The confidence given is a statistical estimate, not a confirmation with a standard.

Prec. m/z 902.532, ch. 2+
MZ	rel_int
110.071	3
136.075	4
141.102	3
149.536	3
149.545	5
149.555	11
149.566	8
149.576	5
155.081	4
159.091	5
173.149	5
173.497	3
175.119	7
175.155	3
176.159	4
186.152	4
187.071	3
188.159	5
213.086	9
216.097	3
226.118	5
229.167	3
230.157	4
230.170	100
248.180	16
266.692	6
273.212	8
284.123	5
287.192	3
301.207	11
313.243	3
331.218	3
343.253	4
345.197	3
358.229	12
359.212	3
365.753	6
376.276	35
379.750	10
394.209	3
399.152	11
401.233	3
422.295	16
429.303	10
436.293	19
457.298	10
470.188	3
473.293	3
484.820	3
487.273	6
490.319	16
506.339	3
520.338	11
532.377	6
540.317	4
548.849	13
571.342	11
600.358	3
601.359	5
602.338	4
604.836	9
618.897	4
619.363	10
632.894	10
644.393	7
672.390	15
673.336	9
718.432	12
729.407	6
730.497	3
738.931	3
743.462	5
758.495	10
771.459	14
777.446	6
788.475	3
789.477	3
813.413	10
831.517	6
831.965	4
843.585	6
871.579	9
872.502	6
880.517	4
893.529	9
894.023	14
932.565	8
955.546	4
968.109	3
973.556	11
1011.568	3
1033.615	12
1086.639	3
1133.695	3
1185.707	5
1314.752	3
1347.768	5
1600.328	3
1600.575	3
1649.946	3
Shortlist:
  [+229.1629]-AGVNTVTTLVENK[+229.1629]: 0.99
Mods: a TMT 6/10/11-plex tag on the N-terminus and a TMT 6/10/11-plex tag on K13
Explained intensity: 48%
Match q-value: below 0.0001
Observed mass: 1803.049 Da
Residues whose order the peaks leave open: none
Fragment annotation:
mz,ion
230.170,whole tag
273.212,a1
301.207,b1
358.229,b2
376.276,y1
429.303,a3
457.298,b3
473.293,y2-NH3
490.319,y2
571.342,b4
602.338,y3-NH3
619.363,y3
644.393,a5
672.390,b5
718.432,y4
743.462,a6
771.459,b6
831.517,y5
872.502,b7
893.529,precursor-H2O^2
894.023,precursor-NH3^2
932.565,y6
955.546,b8-H2O
973.556,b8
1033.615,y7
1086.639,b9
1185.707,b10
1314.752,b11
1347.768,y10

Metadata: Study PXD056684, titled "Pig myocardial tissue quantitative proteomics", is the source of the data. organism=Sus scrofa domesticus. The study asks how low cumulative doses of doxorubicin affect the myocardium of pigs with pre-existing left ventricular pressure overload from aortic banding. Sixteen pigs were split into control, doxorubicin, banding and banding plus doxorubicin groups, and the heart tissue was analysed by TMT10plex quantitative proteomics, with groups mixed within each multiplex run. Conditions of this sample: strain: Large White; material: myocardial tissue. Proteins were digested with trypsin. MS2 spectra: HCD, acquired on Orbitrap Fusion.